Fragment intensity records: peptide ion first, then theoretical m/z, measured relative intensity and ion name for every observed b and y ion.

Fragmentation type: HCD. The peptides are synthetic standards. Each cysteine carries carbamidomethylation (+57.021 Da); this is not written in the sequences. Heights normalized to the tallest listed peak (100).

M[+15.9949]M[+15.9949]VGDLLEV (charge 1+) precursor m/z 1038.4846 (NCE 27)
295.078(43) b2+, 394.146(48) b3+, 451.168(12) b4+, 566.195(63) b5+, 645.345(7) y6+, 679.279(92) b6+, 744.414(26) y7+, 792.363(100) b7+,
921.406(74) b8+

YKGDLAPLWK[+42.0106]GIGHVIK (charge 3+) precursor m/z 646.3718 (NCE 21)
147.113(6) y1+, 260.197(4) y2+, 292.166(22) b2+, 359.265(1) y3+, 362.229(3) y7++, 373.198(3) b7++, 447.282(6) y8++, 464.214(3) b4+,
496.324(2) y4+, 522.779(2) b9++, 540.322(8) y9++, 553.346(7) y5+, 577.298(2) b5+, 607.832(12) b10++, 636.343(3) b11++, 645.390(23) y11++,
648.335(10) b6+, 666.430(3) y6+, 680.909(8) y12++, 692.885(2) b12++, 721.396(2) b13++, 723.451(26) y7+, 737.451(7) y13++, 789.925(2) b14++,
794.964(4) y14++, 823.475(100) y15++, 839.459(8) b15++, 858.472(9) b8+, 887.522(2) y16++, 893.557(9) y8+, 896.001(14) b16++, 1044.551(3) b9+,
1079.636(4) y9+, 1214.657(2) b10+, 1289.773(2) y11+

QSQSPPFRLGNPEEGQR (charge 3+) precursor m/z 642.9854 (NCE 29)
175.119(11) y1+, 216.098(8) b2+, 358.172(8) y6++, 360.199(6) y3+, 489.242(7) y4+, 578.297(6) y10++, 618.284(3) y5+, 625.294(7) b6+,
651.831(3) y11++, 700.357(33) y12++, 715.337(13) y6+, 748.884(100) y13++, 784.379(3) b14++, 792.400(48) y14++, 856.429(37) y15++, 886.401(4) y8+,
899.945(18) y16++, 999.485(4) y9+

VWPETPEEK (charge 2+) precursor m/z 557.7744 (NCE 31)
147.113(4) y1+, 276.155(7) y2+, 286.155(22) b2+, 415.201(43) y7++, 502.251(26) y4+, 603.298(19) y5+, 732.341(9) y6+, 829.394(100) y7+,
1015.473(1) y8+

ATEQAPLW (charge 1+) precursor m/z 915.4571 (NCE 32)
173.092(5) b2+, 205.097(12) y1+, 302.135(6) b3+, 318.181(28) y2+, 415.234(100) y3+, 430.193(22) b4+, 486.271(22) y4+, 501.230(29) b5+,
598.283(5) b6+, 711.367(4) b7+

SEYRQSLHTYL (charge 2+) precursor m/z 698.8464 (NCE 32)
132.102(4) y1+, 217.082(5) b2+, 295.165(12) y2+, 396.213(3) y3+, 501.244(75) b8++, 533.272(9) y4+, 536.246(8) b4+, 551.767(63) b9++,
590.809(3) y9++, 633.299(25) b10++, 664.305(3) b5+, 751.337(15) b6+, 864.421(100) b7+, 1001.480(35) b8+, 1102.528(4) b9+

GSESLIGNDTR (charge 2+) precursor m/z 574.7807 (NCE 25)
145.061(4) b2+, 175.119(2) y1+, 274.103(4) b3+, 276.167(5) y2+, 338.175(1) y6++, 361.135(8) b4+, 391.194(3) y3+, 394.717(6) y7++,
438.233(1) y8++, 474.219(17) b5+, 502.754(2) y9++, 505.237(8) y4+, 562.258(100) y5+, 587.304(8) b6+, 675.342(76) y6+, 788.426(30) y7+,
875.458(16) y8+, 1004.501(2) y9+

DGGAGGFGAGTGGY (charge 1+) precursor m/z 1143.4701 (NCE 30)
239.103(97) y2+, 296.124(25) y3+, 301.114(45) b4+, 358.136(88) b5+, 454.193(72) y5+, 562.226(93) b7+, 582.252(100) y7+, 619.247(20) b8+,
690.284(60) b9+, 786.342(80) y9+, 843.363(30) y10+, 905.375(25) b12+

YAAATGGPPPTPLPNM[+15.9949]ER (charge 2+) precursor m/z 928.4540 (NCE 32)
175.119(11) y1+, 235.108(52) b2+, 304.162(5) y2+, 306.145(59) b3+, 377.182(10) b4+, 451.197(5) y3+, 478.230(5) b5+, 535.769(9) y9++,
565.240(3) y4+, 584.295(100) y10++, 592.273(7) b7+, 632.821(96) y11++, 661.332(10) y12++, 662.293(68) y5+, 689.325(7) b8+, 740.367(3) y14++,
775.377(5) y6+, 786.378(3) b9+, 872.429(75) y7+, 973.477(6) y8+, 1070.530(50) y9+, 1167.583(62) y10+, 1264.635(49) y11+, 1321.657(20) y12+,
1378.678(35) y13+, 1479.726(17) y14+, 1550.763(3) y15+

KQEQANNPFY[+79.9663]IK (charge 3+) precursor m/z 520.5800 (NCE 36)
147.113(17) y1+, 257.161(7) b2+, 257.635(1) b4++, 260.197(15) y2+, 374.177(54) y5++, 386.203(8) b3+, 503.227(66) y3+, 514.262(14) b4+,
585.299(22) b5+, 650.295(67) y4+, 699.342(24) b6+, 747.348(100) y5+, 813.385(13) b7+, 861.391(4) y6+

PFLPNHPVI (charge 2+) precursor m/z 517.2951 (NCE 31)
132.102(6) y1+, 245.128(100) b2+, 328.223(21) y3+, 353.687(13) b6++, 358.213(19) b3+, 451.748(9) b8++, 465.282(10) y4+, 569.308(3) b5+,
579.325(3) y5+, 676.378(54) y6+, 706.367(19) b6+, 789.462(34) y7+, 936.530(12) y8+

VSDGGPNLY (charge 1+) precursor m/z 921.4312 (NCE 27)
295.165(1) y2+, 409.208(2) y3+, 416.178(6) b5+, 506.261(78) y4+, 513.230(4) b6+, 563.282(15) y5+, 620.304(13) y6+, 627.273(35) b7+,
735.331(11) y7+, 740.357(100) b8+, 822.363(6) y8+